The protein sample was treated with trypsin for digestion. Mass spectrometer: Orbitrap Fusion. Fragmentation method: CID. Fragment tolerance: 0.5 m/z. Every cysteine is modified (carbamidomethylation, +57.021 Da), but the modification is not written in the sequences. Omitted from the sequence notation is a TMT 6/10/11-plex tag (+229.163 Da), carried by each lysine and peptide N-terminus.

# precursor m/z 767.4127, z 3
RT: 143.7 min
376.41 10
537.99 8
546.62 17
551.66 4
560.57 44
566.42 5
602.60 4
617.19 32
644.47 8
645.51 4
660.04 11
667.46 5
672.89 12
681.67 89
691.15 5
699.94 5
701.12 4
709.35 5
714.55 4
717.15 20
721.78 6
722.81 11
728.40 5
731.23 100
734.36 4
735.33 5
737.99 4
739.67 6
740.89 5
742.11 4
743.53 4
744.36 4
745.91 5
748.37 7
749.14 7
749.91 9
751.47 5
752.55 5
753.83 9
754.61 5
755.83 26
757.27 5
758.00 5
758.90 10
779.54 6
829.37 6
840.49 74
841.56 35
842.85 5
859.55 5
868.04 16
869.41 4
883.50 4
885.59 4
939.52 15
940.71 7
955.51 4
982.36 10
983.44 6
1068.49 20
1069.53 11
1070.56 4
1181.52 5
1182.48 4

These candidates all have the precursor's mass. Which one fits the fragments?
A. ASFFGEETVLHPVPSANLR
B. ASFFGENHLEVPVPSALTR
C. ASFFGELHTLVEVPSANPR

Candidate B. The matched b and y ions number 5 for A, 18 for B and 8 for C.

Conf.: 0.99
Peak assignments:
  644.47 y6
  743.53 y7
  840.49 y8
  939.52 y9
  1068.49 y10
  1181.52 y11
  660.04 y12(2+)
  717.15 y13(2+)
  883.50 y16(2+)
  982.36 b7
  560.57 b8(2+)
  617.19 b9(2+)
  681.67 b10(2+)
  731.23 b11(2+)
  779.54 b12(2+)
  645.51 y6+i
  841.56 y8+i
  940.71 y9+i
  983.44 b7+i
  1069.53 y10+i
  1182.48 y11+i